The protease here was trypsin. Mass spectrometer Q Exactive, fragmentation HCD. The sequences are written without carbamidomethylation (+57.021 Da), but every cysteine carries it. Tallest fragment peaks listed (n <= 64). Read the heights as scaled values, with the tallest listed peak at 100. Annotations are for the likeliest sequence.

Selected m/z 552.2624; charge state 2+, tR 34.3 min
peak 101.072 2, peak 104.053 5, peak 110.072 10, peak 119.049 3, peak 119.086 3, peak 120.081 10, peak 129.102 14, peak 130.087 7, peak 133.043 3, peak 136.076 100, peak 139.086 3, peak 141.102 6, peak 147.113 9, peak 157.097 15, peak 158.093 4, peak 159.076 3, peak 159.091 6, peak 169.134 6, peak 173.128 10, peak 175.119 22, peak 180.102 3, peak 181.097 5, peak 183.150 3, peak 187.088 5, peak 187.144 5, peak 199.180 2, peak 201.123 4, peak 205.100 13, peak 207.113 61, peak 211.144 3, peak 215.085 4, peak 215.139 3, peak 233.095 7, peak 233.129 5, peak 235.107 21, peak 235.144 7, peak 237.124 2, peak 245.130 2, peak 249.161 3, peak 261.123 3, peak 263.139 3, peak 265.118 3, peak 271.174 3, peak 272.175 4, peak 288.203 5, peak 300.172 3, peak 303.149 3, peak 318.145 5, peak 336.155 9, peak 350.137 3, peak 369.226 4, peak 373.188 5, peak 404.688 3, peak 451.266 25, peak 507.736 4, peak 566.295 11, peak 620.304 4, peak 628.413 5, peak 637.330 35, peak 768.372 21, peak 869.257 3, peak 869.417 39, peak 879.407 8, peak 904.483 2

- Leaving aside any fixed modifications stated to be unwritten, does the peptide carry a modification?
  Negative.

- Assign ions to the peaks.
  y1 at 175.12, y2 at 288.20, y3 at 451.27, y4 at 566.30, y5 at 637.33, y6 at 768.37, y7 at 869.42, b2 at 235.11, b3 at 336.16, y1-NH3 at 158.09, y2-NH3 at 271.17, y5-NH3 at 620.30, y8-H2O^2+ at 507.74, b3-H2O at 318.15, a2 at 207.11, internal-TM-CO at 205.10, internal-TM-H2O at 215.09, internal-TM at 233.10, internal-YT-CO at 237.12, internal-YT at 265.12, internal-ADY at 350.14, immonium M at 104.05, immonium Y at 136.08

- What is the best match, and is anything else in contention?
  AYTMADYLR
Confidence: secure
Alternative assignments: -

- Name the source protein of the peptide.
  Profilin (PROF2, B5X4T2), residues 127 to 135.

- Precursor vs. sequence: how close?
  Theoretical m/z 552.2631; mass error -1.3 ppm.

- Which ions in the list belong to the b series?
  b2 and b3.